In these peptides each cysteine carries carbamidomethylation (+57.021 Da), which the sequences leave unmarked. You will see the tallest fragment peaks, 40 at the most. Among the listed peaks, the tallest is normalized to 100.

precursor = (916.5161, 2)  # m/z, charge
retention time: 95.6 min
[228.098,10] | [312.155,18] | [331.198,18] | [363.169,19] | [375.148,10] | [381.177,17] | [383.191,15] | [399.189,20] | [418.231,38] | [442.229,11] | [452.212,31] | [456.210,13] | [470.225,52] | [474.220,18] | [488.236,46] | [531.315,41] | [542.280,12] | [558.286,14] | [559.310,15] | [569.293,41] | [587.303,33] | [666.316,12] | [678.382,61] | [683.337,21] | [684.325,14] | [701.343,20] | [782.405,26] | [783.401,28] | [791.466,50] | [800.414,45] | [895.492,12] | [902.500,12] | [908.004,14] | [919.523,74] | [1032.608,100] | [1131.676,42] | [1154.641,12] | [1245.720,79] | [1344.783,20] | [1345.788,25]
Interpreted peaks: {"331.198": "y_3 +SPK", "418.231": "y_4 +S", "531.315": "y_5 +I", "678.382": "y_6 +F", "791.466": "y_7 +L", "919.523": "y_8 +Q", "1032.608": "y_9 +L", "1131.676": "y_10 +V", "1245.720": "y_11 +N", "1344.783": "y_12 +V", "488.236": "b_5", "587.303": "b_6 +V", "701.343": "b_7 +N", "800.414": "b_8 +V", "1154.641": "b_11 +LQL", "902.500": "y_8-17", "312.155": "b_3-18", "399.189": "b_4-18", "470.225": "b_5-18", "569.293": "b_6-18", "683.337": "b_7-18", "684.325": "b_7-17", "782.405": "b_8-18", "895.492": "b_9-18", "559.310": "a_6", "908.004": "precursor-17^2", "1345.788": "y_12 iso1"}
Likeliest peptide: ELSSAVNVLQLFISSPK
Assignment confidence: very high
Mods: none | Elemental formula: C83H138N20O26 | Error: +4.7 ppm | Intensity explained: 82% | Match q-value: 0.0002 | Measured neutral mass: 1831.018 Da | Stretches of unproven order: E1-A5, S15-K17

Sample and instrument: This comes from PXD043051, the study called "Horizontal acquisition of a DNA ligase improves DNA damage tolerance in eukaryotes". The sample is from Adineta vaga. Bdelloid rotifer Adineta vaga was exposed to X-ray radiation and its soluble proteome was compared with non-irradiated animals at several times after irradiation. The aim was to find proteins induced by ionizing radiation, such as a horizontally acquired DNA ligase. Experimental condition: material: whole animal soluble protein extract. Proteins were subjected to digestion with trypsin. The measurements were made on timsTOF Pro.